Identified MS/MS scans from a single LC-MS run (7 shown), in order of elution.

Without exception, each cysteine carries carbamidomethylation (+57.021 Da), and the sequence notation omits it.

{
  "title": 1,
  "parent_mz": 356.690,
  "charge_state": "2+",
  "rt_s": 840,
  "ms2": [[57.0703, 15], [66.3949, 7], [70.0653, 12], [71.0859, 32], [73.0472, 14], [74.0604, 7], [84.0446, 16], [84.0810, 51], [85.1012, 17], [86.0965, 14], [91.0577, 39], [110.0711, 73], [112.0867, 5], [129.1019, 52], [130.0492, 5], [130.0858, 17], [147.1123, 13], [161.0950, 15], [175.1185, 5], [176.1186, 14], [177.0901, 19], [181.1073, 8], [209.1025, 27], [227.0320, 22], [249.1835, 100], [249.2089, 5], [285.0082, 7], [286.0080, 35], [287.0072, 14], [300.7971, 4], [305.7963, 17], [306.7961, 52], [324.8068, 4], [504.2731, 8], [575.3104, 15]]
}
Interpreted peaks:
ion	m/z
y1	147.11
y6	504.27
y7	575.31
b2	209.10
y1-H2O	129.10
y1-NH3	130.09
a2	181.11
immonium T	74.06
immonium K-NH3	84.08
immonium H	110.07
Interpretation: HAAATGGK
ID confidence: 90%
Other candidates: -
Modified residues: none | Backbone bonds with an ion: 3 of 7 | Measured neutral mass: 711.365 Da | Order not shown by the fragments: A3-G7

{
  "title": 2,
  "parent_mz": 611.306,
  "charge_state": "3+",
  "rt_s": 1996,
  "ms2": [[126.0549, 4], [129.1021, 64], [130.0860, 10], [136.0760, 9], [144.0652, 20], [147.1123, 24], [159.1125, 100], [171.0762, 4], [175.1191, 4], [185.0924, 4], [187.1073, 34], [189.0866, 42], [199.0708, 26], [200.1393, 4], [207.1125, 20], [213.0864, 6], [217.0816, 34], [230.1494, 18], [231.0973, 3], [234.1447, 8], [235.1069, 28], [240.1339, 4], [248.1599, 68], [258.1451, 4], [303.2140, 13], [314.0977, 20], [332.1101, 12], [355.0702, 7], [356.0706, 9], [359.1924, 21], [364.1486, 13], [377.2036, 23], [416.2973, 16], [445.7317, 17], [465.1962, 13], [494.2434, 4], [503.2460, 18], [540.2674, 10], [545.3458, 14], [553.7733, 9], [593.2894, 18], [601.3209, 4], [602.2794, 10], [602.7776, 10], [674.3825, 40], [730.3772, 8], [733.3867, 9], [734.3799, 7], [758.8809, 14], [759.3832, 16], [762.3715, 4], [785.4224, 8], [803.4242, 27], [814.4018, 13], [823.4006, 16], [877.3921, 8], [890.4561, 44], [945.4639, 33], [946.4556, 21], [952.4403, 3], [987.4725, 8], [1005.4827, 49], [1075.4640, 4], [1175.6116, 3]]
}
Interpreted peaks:
ion	m/z
y1	147.11
y2	234.14
y6	733.39
y8	945.46
y13^2+	730.38
y14^2+	758.88
y15^2+	823.40
b2	187.11
y1-H2O	129.10
y1-NH3	130.09
y5-H2O	601.32
y15-H2O^2+	814.40
a2	159.11
y14^2+ isotope	759.38
Interpretation: SVEGPSTTKPDNKEQSK
ID confidence: 90%
Other candidates: -
Modified residues: none | Backbone bonds with an ion: 7 of 16 | Measured neutral mass: 1830.896 Da | Order not shown by the fragments: S1-V2, P5-K9, P10-D11, N12-Q15

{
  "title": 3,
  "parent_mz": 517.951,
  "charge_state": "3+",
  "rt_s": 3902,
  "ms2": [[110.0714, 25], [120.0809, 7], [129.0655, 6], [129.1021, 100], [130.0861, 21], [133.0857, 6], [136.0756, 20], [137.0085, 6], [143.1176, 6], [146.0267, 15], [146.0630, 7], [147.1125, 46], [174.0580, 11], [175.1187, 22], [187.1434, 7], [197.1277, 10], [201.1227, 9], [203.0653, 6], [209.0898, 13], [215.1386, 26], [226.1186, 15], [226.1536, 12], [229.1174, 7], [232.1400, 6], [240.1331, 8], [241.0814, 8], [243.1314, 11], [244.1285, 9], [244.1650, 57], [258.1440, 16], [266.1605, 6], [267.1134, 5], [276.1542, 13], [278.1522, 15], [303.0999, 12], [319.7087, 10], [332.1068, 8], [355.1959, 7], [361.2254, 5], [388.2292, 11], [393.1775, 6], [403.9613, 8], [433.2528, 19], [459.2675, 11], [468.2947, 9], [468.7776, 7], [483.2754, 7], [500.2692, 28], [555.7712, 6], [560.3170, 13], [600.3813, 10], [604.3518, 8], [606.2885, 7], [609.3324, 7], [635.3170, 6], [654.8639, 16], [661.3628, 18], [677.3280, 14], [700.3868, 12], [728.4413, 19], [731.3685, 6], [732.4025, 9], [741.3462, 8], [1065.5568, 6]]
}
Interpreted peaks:
ion	m/z
y1	147.11
y2	244.17
y6	700.39
y8^2+	483.28
y11^2+	654.86
b2	244.13
y1-H2O	129.10
y1-NH3	130.09
y2-H2O	226.15
y3-H2O	355.20
b2-H2O	226.12
immonium H	110.07
Interpretation: DKTLEHKEVVEPK
ID confidence: 90%
Other candidates: -
Modified residues: none | Backbone bonds with an ion: 5 of 12 | Measured neutral mass: 1550.831 Da | Order not shown by the fragments: D1-K2, T3-E5, H6-K7, E8-E11

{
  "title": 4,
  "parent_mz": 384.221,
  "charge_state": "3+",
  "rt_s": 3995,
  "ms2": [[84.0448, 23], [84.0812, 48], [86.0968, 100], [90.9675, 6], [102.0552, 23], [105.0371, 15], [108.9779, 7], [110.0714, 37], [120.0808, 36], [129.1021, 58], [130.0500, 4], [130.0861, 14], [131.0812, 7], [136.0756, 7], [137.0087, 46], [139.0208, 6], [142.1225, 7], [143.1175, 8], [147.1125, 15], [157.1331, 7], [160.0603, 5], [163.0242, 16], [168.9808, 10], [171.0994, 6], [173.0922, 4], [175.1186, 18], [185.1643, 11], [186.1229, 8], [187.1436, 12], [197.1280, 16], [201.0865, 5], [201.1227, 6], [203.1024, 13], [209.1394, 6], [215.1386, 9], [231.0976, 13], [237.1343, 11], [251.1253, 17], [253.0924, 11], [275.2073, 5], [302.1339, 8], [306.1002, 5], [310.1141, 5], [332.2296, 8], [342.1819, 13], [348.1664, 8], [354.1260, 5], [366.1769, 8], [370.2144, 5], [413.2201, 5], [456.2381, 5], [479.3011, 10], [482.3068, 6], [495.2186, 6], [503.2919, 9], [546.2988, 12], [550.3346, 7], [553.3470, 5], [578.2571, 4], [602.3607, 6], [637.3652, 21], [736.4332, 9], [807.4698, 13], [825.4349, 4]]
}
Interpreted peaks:
ion	m/z
y1	147.11
y2	275.21
y3	332.23
y4	479.30
y5	550.33
y6	637.37
y7	736.43
y8	807.47
b2	215.14
y1-H2O	129.10
y1-NH3	130.09
b2-H2O	197.13
a2	187.14
TEA internal	302.13
immonium E-H2O	84.04
immonium K-NH3	84.08
immonium L/I	86.10
immonium E	102.06
immonium F	120.08
Interpretation: LTEAVSAFGKK
ID confidence: 99%
Other candidates: -
Modified residues: none | Backbone bonds with an ion: 9 of 10 | Measured neutral mass: 1149.641 Da | Order not shown by the fragments: L1-T2
Probable co-eluting peptide: HDLETAVHVK/3 at m/z 383.54, with b2 253.09, b3 366.18, y4 482.31, b4 495.22, y5 553.35

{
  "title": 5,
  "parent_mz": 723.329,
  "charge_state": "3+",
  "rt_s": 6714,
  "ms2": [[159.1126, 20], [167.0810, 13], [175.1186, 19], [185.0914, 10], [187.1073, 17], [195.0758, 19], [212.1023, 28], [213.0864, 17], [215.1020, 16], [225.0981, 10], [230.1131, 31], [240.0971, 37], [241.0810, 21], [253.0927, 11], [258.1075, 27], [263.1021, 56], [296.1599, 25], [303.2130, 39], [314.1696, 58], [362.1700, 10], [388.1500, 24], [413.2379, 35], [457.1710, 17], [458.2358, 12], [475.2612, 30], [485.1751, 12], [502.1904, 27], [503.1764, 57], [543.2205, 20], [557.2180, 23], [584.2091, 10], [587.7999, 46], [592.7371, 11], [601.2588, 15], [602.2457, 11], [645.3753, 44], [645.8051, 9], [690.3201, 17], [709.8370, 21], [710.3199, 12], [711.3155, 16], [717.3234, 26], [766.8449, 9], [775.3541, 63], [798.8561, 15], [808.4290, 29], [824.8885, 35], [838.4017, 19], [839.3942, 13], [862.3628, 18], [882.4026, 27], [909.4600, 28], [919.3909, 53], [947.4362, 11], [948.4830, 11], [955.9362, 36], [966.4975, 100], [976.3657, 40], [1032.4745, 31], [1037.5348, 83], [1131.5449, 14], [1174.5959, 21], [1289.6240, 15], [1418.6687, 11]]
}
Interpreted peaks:
ion	m/z
y2	303.21
y4	475.26
y7	808.43
y9	966.50
y10	1037.53
y11	1174.60
y11^2+	587.80
y12	1289.62
y13	1418.67
y13^2+	709.84
y14^2+	775.35
y15^2+	824.89
y16^2+	882.40
y17^2+	955.94
b2	258.11
y4-NH3	458.24
y9-H2O	948.48
y14-NH3^2+	766.84
b2-H2O	240.10
b2-NH3	241.08
b3-NH3	388.15
b4-H2O	502.19
b4-NH3	503.18
b5-H2O	601.26
b5-NH3	602.25
b8-H2O	976.37
b9-H2O^2+	557.22
b10-H2O^2+	592.74
a2	230.11
parent-H2O^3+	717.32
DV-CO internal	187.11
DV internal	215.10
DH-CO internal	225.10
DH internal	253.09
FD internal	263.10
FDV internal	362.17
Interpretation: QEFDVMEDHAGTYGLGDRK
ID confidence: 99%
Other candidates: -
Modified residues: none | Backbone bonds with an ion: 12 of 18 | Measured neutral mass: 2166.965 Da | Order not shown by the fragments: Q1-E2, G11-T12, Y13-L15, G16-D17, R18-K19

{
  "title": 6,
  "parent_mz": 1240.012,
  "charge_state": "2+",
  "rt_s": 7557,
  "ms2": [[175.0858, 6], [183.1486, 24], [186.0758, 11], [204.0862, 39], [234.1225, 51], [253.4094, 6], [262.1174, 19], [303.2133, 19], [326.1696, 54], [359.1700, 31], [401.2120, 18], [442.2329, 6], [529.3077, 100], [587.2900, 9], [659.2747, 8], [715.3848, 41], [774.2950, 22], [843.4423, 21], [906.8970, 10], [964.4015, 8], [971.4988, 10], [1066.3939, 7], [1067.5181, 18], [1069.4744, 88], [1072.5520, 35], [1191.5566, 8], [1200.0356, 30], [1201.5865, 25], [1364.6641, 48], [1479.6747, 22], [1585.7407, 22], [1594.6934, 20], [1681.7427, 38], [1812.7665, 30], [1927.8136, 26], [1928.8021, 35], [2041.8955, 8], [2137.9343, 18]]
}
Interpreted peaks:
ion	m/z
y2	303.21
y4	529.31
y5	715.38
y6	843.44
y7	971.50
y8	1072.55
y9	1201.59
y10	1364.66
y11	1479.67
y12	1594.69
b2	262.12
b3	359.17
b5	587.29
a2	234.12
PID internal	326.17
Interpretation: NFPIDMS(ph)DDYETQQWPERK
ID confidence: 99%
Other candidates: -
Modified residues: phosphorylation on S7 | Backbone bonds with an ion: 13 of 18 | Measured neutral mass: 2478.009 Da | Order not shown by the fragments: N1-F2, I4-D5, M6-S7, P16-E17, R18-K19

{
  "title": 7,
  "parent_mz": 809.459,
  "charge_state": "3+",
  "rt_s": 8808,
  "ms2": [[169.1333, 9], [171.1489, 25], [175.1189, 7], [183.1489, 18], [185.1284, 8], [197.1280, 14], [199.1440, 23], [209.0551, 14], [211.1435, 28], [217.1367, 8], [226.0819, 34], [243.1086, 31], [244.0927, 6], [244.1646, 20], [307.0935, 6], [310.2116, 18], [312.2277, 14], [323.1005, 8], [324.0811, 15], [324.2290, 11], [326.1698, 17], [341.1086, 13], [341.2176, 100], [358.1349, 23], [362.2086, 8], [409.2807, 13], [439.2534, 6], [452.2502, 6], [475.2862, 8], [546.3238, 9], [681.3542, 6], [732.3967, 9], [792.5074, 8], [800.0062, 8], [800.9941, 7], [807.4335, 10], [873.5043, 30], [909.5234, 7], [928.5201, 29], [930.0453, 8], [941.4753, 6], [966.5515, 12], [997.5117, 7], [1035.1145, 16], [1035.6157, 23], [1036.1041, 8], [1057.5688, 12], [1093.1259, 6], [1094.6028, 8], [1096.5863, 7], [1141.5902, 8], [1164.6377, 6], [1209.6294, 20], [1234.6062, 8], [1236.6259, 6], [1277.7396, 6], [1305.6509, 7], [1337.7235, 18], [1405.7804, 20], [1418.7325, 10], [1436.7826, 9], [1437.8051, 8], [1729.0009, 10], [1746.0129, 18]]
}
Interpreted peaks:
ion	m/z
y2	244.16
y3	341.22
y8	909.52
y9	966.55
y10	1094.60
y11	1209.63
y12	1337.72
y13	1436.78
y16	1746.01
y16^2+	873.50
y17^2+	930.05
y19^2+	1035.11
b2	243.11
b3	358.13
b6	681.35
y4-NH3	452.25
b2-NH3	226.08
b3-NH3	341.11
PV-CO internal	169.13
PI-CO internal	183.15
PV internal	197.13
PI internal	211.14
QD internal	244.09
LPV internal	310.21
VLV internal	312.23
PIL internal	324.23
DPI internal	326.17
PVLV internal	409.28
DPIL internal	439.25
y19^2+ isotope	1035.62
Interpretation: NQDPILPVLVKDQGPMVLQPPK
ID confidence: 90%
Other candidates: -
Modified residues: none | Backbone bonds with an ion: 12 of 21 | Measured neutral mass: 2425.355 Da | Order not shown by the fragments: N1-Q2, P4-I5, P7-L9, P15-Q19, P21-K22

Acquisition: Species in the dataset: Macaca mulatta and Rattus norvegicus. Sample conditions: material: dorsolateral prefrontal cortex; time: 28.6 years of age; age group: aged; extract: heat-stable fraction, total lysate (unenriched). For digestion, trypsin was used. Instrument for these spectra: Q Exactive.